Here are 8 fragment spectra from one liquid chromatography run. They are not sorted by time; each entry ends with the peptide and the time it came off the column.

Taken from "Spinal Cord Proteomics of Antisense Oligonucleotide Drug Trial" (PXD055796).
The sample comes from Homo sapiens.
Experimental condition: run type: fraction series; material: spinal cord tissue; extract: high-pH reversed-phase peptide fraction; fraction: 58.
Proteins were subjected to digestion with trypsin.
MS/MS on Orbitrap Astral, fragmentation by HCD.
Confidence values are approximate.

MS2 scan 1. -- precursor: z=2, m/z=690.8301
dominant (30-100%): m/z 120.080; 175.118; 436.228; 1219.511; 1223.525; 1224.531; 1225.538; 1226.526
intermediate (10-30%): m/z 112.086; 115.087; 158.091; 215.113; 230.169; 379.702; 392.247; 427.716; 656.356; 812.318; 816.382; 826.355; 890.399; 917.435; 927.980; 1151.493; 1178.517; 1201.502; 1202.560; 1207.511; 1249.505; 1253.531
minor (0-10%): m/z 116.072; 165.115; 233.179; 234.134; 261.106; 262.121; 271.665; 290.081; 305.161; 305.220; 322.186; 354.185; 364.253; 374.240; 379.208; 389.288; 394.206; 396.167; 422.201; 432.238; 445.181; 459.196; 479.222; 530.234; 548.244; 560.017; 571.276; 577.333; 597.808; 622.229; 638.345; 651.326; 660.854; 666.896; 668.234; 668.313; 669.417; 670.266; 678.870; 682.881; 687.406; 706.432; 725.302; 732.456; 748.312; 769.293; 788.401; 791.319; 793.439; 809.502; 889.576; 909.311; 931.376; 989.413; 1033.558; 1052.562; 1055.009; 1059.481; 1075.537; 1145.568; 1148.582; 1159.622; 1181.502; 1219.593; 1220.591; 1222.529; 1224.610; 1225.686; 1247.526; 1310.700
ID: (+304.21)-SYTC(+57.02)EGGFR, probability 0.99
Peak labels:
y1	175.118
y2	322.186
y3	379.208
y4	436.228
y6	725.302
y7	826.355
y8	989.413
b1	392.247
b3	656.356
b4	816.382
b7	1059.481
y1-NH3	158.091
y2-NH3	305.161
y5-NH3	548.244
b3-H2O	638.345
a1	364.253
immonium R-NH3	112.086
immonium F	120.080
Eluted at 2.2 min

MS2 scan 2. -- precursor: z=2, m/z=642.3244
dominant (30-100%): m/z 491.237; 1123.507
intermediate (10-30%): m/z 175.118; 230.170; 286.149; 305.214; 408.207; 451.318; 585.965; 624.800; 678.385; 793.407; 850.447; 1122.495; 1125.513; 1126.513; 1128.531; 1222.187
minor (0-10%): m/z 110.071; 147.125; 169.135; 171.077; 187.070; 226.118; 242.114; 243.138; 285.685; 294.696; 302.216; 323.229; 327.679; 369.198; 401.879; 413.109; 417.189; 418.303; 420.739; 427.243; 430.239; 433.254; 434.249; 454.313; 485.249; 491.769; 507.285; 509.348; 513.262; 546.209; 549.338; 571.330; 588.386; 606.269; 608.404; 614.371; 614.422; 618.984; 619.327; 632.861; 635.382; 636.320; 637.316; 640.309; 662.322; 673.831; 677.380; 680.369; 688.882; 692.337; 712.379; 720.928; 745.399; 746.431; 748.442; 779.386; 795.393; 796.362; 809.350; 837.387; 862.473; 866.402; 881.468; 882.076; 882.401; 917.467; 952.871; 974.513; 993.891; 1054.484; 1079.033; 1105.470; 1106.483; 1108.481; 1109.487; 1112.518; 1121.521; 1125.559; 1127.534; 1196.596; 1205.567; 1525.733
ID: (+304.21)-LMEDGMQR, probability 0.95
Peak labels:
y1	175.118
y4	491.237
y5	606.269
b1	418.303
b2	549.338
b3	678.385
b4	793.407
y2-NH3	286.149
y3-NH3	417.189
cleaved tag	305.214
Eluted at 3.4 min

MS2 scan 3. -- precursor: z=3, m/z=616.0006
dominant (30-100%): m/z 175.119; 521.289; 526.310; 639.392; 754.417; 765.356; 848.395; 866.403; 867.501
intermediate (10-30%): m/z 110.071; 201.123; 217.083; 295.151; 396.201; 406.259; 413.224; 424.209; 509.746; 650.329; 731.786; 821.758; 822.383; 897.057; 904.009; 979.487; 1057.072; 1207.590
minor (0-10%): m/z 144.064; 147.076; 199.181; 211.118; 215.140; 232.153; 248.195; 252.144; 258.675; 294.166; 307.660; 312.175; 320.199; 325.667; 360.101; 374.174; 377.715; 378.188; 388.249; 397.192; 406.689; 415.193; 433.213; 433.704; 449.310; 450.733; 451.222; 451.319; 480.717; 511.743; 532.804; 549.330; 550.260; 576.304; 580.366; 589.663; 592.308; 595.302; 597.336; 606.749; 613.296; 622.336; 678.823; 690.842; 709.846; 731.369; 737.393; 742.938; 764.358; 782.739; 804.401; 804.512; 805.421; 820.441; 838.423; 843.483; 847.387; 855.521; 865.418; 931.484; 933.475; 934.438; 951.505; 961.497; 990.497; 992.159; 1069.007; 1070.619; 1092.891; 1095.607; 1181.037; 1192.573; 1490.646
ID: (+304.21)-TDEDTIIDIITHR, probability 0.99
Peak labels:
y1	175.119
y2	312.175
y3	413.224
y4	526.310
y5	639.392
y5++	320.199
y6	754.417
y6++	377.715
y7	867.501
b1	406.259
b2	521.289
b3	650.329
b4	765.356
b5	866.403
b6	979.487
b8	1207.590
y2-H2O	294.166
y2-NH3	295.151
y3-NH3	396.201
y6-NH3	737.393
y9-NH3++	532.804
b5-H2O	848.395
a3	622.336
internal TI	215.140
internal DT	217.083
internal DED	360.101
immonium H	110.071
Eluted at 10.9 min

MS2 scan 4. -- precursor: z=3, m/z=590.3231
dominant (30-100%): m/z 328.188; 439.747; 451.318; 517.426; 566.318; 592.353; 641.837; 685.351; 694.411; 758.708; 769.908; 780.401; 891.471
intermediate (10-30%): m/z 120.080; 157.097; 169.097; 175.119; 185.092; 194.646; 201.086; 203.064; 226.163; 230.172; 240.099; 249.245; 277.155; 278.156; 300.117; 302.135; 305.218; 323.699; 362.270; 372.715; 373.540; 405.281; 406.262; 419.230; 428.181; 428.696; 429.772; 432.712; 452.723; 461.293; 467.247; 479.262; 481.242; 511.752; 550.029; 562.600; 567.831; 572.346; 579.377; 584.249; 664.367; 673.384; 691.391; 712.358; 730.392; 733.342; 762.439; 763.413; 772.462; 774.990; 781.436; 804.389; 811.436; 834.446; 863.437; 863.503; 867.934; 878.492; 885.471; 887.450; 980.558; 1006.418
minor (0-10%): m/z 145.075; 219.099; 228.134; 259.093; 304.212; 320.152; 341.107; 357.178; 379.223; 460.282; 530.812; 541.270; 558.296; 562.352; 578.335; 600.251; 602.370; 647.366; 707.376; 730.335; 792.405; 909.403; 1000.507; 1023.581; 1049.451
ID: (+304.21)-TPSTAEPSDQK(+304.21), probability 0.99
Peak labels:
y1	451.318
y1++	226.163
y2	579.377
y3	694.411
y4	781.436
y5	878.492
y5++	439.747
b1	406.262
b4	691.391
b5	762.439
b6	891.471
b4-H2O	673.384
a3	562.352
internal PSD	300.117
internal TAE	302.135
internal PSTA	357.178
Eluted at 1.9 min

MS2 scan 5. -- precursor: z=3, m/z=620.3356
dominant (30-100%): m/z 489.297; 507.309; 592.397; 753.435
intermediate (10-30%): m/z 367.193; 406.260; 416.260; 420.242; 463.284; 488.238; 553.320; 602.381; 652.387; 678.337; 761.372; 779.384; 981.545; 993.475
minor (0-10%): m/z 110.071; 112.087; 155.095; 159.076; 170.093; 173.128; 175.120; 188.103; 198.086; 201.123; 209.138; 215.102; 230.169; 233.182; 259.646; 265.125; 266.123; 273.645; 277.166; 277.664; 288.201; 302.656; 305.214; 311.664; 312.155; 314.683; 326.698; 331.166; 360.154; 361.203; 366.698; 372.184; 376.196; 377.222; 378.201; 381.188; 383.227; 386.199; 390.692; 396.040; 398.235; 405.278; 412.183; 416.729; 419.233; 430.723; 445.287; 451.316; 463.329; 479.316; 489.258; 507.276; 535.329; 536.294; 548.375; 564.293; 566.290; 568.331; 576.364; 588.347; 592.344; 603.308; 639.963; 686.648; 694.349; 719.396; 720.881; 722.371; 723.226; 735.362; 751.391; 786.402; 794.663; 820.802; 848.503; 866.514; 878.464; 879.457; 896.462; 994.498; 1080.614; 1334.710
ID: (+304.21)-DSGGGTVDLTVHQIR, probability 0.99
Peak labels:
y1	175.120
y2	288.201
y3	416.260
y4	553.320
y4++	277.166
y5	652.387
y5++	326.698
y6	753.435
y6++	377.222
y7	866.514
y8	981.545
y9	1080.614
b1	420.242
b2	507.276
b3	564.293
b5	678.337
b6	779.384
b7	878.464
b8	993.475
b12++	722.371
b13++	786.402
y7-H2O	848.503
y13-H2O	1334.710
b2-H2O	489.258
b4-H2O	603.308
b6-H2O	761.372
a3	536.294
a6	751.391
immonium H	110.071
immonium R-NH3	112.087
cleaved tag	305.214
Eluted at 3.4 min

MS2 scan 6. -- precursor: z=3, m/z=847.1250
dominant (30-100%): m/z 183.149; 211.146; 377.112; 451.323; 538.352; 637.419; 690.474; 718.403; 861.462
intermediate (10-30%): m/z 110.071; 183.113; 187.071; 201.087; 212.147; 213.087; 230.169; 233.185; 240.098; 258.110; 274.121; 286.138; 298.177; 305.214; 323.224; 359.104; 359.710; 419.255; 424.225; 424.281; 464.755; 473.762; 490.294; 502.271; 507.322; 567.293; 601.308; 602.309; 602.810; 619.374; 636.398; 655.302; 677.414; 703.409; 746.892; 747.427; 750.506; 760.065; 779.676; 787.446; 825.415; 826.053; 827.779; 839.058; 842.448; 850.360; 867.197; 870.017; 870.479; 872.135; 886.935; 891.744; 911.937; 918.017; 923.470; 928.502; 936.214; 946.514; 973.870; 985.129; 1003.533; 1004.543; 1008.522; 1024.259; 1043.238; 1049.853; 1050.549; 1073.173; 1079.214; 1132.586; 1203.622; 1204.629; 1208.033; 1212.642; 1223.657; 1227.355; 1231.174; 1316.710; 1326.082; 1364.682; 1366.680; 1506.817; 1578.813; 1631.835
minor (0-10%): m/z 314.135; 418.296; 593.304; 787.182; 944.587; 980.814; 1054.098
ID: (+304.21)-NAK(+100.02)EVGEAIC(+57.02)TDPLVSK(+304.21), probability 0.90
Peak labels:
y1	451.323
y2	538.352
y3	637.419
y4	750.506
y5++	424.281
y8	1223.657
b1	419.255
b2	490.294
b3	718.403
b3++	359.710
b4++	424.225
b5	946.514
b5++	473.762
b6	1003.533
b6++	502.271
b7	1132.586
b8	1203.622
b8++	602.309
b9	1316.710
y6-H2O	944.587
b5-H2O	928.502
b5-H2O++	464.755
b8-H2O++	593.304
b13-NH3++	886.935
internal GEA-H2O	240.098
internal GEA	258.110
internal EVG	286.138
internal TDP	314.135
internal C(+57.02)TD-H2O	359.104
internal C(+57.02)TD	377.112
cleaved tag	305.214
b6 isotope	1004.543
Eluted at 9.8 min

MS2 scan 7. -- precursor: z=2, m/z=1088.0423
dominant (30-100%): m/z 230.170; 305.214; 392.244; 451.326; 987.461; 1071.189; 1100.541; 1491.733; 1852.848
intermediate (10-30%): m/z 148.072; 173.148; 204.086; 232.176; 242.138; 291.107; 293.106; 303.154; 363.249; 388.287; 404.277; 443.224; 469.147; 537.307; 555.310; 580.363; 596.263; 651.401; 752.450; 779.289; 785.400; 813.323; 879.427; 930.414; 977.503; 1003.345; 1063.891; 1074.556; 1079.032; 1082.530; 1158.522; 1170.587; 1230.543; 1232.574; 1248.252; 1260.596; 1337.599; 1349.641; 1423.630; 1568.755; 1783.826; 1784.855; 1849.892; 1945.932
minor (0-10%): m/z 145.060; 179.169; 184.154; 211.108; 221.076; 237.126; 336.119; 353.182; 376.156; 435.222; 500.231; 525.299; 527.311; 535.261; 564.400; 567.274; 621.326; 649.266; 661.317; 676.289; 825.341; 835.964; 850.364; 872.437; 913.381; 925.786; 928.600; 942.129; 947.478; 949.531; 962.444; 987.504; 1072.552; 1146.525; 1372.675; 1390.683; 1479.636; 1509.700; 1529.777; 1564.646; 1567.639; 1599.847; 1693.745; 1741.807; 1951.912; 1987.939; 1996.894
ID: (+304.21)-SYETSDLC(+57.02)YTAEK(+304.21), probability 0.99
Peak labels:
y1	451.326
y2	580.363
y3	651.401
y4	752.450
y9	1390.683
y10	1491.733
y12	1783.826
b1	392.244
b2	555.310
b4	785.400
b5	872.437
b6	987.461
b7	1100.541
b8	1260.596
b9	1423.630
y9-H2O	1372.675
b2-H2O	537.307
b7-H2O	1082.530
a2	527.311
a7	1072.552
a8	1232.574
precursor-H2O++	1079.032
cleaved tag	305.214
Eluted at 5.4 min

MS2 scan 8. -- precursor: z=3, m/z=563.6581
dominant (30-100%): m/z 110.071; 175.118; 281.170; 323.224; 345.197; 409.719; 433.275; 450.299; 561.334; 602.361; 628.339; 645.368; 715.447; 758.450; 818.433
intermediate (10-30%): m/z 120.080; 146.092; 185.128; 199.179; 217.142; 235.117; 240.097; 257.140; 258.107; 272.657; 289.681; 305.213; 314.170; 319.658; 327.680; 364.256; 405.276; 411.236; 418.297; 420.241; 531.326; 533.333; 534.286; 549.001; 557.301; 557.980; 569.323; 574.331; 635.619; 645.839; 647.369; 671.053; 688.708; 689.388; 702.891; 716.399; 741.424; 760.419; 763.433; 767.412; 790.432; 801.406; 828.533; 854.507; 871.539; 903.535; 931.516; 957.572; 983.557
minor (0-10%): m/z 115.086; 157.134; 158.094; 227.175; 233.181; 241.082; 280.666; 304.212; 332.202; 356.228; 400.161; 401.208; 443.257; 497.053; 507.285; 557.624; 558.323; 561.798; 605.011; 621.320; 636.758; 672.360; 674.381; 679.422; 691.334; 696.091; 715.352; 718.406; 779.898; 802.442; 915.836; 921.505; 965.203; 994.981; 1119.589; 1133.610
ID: (+304.21)-QQQELIAELR(+0.98)R, probability 0.90
Peak labels:
y1	175.118
y2	332.202
y4	574.331
y5	645.368
y6	758.450
y7	871.539
b1	433.275
b2	561.334
b3	689.388
b4	818.433
b5	931.516
y1-NH3	158.094
y4-NH3	557.301
y5-NH3	628.339
y6-NH3	741.424
y7-NH3	854.507
y8-NH3	983.557
b3-NH3	672.360
b4-NH3	801.406
a1	405.276
a2	533.333
a4	790.432
precursor-NH3+++	557.980
internal IAE	314.170
cleaved tag	305.213
Eluted at 6.4 min